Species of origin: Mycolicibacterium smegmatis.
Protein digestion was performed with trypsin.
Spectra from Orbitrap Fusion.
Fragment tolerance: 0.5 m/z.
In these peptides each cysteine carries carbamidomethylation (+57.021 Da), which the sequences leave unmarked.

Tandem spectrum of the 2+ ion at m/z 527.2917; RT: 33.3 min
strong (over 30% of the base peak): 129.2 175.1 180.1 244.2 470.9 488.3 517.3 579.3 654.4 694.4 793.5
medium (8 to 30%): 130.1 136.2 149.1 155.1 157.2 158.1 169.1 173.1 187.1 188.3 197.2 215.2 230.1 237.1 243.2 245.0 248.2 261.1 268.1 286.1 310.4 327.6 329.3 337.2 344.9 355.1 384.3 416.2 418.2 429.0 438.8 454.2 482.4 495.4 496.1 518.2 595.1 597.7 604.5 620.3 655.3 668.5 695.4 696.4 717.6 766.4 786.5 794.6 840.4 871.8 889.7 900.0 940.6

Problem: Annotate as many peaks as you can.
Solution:
175.1,y1 +R
579.3,y4 +LYK
694.4,y5 +D
793.5,y6 +V
940.6,y7 +M(+15.99)
470.9,y7²⁺
261.1,b2 +LM(+15.99)
158.1,y1-NH3
243.2,b2-H2O
136.2,imm(Y)
695.4,y5 isotope
794.6,y6 isotope

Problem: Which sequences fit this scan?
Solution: LM(+15.99)VDLYKR 98%